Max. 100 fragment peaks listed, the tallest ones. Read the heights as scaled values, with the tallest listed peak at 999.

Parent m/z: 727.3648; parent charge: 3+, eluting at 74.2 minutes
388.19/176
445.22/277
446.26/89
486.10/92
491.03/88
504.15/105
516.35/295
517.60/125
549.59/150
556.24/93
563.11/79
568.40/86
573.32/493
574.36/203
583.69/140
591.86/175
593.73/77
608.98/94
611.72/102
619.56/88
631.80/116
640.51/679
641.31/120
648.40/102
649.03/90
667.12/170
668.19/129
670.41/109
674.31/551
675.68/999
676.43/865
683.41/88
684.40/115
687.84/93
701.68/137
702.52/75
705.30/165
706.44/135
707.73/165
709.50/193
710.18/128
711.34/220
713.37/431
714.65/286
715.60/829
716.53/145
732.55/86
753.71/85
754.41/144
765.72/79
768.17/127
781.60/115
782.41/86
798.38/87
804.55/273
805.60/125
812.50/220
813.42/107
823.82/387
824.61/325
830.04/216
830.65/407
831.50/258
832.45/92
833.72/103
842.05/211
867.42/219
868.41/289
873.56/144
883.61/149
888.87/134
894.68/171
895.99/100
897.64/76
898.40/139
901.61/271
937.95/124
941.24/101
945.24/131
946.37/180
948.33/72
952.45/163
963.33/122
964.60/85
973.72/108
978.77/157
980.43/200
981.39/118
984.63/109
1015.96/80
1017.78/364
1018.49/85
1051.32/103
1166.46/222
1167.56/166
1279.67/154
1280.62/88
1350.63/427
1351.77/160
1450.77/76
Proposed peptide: SGETEDTFIADLAVGTGAGQIK
Posterior probability: 0.99
PTMs: none | Calculated mass: 2179.0645 Da | Precursor error: +3.7 ppm | Matched intensity: 48% | Bonds covered: 15 of 21 | Residues whose order the peaks leave open: S1-G2, E3-E5, T7-F8, V14-G15, Q20-I21
What each peak is: y3+ (388.19), y4+ (445.22), y5+ (516.35), y6+ (573.32), y7+ (674.31), y9+ (830.65), y10+ (901.61), y16++ (781.60), y20++ (1018.49), b5+ (504.15), b8+ (867.42), b9+ (980.43), b10+ (1051.32), b11+ (1166.46), b11++ (583.69), b12+ (1279.67), b12++ (640.51), b13+ (1350.63), b13++ (675.68), b16++ (804.55), b18++ (868.41), b21++ (1017.78), y8-H2O+ (713.37), y9-H2O+ (812.50), b17-H2O++ (823.82), y4+ isotope (446.26), y6+ isotope (574.36), y9-H2O+ isotope (813.42), y9+ isotope (831.50), b9+ isotope (981.39), b11+ isotope (1167.56), b12+ isotope (1280.62), b13+ isotope (1351.77)

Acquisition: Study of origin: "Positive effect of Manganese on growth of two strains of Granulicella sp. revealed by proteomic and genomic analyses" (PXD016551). Sample from Granulicella sp. The sample: strain: WH15; genome: CP042596; material: cells (cytosolic protein extract); time: day 4 of growth; medium: PSYL5 medium. Proteolysis: trypsin. Spectra from LTQ Orbitrap Velos, fragmentation method CID. Fragment masses are of low resolution, good to about 0.5 m/z.